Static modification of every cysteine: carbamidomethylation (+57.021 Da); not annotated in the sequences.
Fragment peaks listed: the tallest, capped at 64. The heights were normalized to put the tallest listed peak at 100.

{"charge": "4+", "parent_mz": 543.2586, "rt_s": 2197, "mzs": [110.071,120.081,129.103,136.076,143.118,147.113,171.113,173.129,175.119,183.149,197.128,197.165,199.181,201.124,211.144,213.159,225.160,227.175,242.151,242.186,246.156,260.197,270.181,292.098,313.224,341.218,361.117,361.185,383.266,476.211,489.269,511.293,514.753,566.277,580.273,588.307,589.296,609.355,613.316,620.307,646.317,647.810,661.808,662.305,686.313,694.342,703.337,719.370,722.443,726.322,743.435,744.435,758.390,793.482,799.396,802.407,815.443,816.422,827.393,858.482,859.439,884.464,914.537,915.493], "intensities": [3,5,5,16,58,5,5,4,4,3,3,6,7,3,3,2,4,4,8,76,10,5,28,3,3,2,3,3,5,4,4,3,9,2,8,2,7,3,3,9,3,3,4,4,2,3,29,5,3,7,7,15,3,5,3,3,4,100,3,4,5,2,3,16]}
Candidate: PIIGHM(ox)HPEMYEVMNDIK, probability 85%; or something else, probability 15%
Mods: oxidation on M6 | Explained intensity: 29% | Bonds covered: 10 of 17 | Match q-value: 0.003 | Order not fixed by the main ion series: P1-I2, I3-H7, P8-E9, N15-D16
Matched peaks:
* 110.071 = imm H
* 129.103 = y1-18
* 136.076 = imm Y
* 147.113 = y1
* 183.149 = a2
* 211.144 = b2
* 242.186 = y2-18
* 260.197 = y2
* 489.269 = y4
* 514.753 = b9^2+
* 580.273 = b10^2+
* 620.307 = y5
* 661.808 = b11^2+
* 662.305 = b11^2+ 13C
* 719.370 = y6
* 726.322 = b12^2+
* 802.407 = b7

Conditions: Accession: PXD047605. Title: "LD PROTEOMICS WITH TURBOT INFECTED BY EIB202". Species of origin: Scophthalmus maximus. Experimental condition: material: liver lipid droplets; time: 48 hours post-injection; treatment: PBS injection (control). Protein cleavage by trypsin. Mass spectrometer: Q Exactive HF. Fragmentation method: HCD.